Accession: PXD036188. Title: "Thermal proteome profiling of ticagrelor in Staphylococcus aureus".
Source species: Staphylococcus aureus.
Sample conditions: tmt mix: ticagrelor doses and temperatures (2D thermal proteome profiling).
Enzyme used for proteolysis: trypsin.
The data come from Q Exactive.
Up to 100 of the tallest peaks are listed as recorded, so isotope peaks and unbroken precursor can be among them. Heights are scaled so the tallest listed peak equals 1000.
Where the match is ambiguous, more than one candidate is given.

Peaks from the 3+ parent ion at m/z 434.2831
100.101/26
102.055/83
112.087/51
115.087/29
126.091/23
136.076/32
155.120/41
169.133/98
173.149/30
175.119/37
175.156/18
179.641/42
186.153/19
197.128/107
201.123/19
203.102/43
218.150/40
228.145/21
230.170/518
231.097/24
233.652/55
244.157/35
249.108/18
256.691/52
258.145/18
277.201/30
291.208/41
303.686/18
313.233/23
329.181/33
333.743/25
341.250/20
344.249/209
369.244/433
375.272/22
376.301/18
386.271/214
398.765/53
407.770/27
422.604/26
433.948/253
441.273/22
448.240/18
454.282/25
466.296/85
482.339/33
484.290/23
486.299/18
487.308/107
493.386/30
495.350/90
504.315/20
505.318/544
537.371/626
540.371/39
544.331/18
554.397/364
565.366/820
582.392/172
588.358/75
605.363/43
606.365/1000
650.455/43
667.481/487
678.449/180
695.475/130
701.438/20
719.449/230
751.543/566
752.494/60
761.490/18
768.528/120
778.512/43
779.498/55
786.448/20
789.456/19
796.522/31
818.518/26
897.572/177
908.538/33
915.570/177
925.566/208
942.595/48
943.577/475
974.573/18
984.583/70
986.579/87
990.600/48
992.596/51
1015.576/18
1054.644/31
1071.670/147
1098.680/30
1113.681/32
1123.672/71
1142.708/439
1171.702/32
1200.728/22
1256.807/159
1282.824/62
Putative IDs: {"[TMT6plex]-RPVITEK[TMT6plex]": 0.99}
Organism: Staphylococcus aureus
Fragment matches:
505.318 → y2
606.365 → y3
303.686 → y3²⁺
719.449 → y4
818.518 → y5
915.570 → y6
386.271 → b1
582.392 → b3
695.475 → b4
796.522 → b5
398.765 → b5²⁺
925.566 → b6
487.308 → y2-H2O
244.157 → y2-H2O²⁺
588.358 → y3-H2O
701.438 → y4-H2O
466.296 → b2-NH3
233.652 → b2-NH3²⁺
565.366 → b3-NH3
678.449 → b4-NH3
778.512 → b5-H2O
779.498 → b5-NH3
908.538 → b6-NH3
454.282 → b6-H2O²⁺
554.397 → a3
667.481 → a4
768.528 → a5
897.572 → a6
169.133 → PV-CO internal
197.128 → PV internal
203.102 → TE-CO internal
231.097 → TE internal
102.055 → imm(E)
112.087 → imm(R-NH3)
230.170 → tag ion